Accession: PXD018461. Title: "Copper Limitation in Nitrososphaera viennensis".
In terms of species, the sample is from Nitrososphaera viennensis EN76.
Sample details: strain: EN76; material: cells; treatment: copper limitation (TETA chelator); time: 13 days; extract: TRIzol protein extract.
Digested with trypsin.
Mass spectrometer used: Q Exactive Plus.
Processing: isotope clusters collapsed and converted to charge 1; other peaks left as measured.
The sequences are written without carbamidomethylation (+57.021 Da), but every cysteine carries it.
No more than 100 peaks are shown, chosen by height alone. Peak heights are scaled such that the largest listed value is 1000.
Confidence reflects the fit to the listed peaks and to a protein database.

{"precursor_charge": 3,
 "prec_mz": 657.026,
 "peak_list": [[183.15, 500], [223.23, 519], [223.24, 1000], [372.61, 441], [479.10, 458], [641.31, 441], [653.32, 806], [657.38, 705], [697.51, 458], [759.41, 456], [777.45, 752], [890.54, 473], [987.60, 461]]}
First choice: QGLDPAALTDPIIAEVFAK
P(correct): 0.60
Ions assigned:
653.32: b7
777.45: y7
890.54: y8
987.60: y9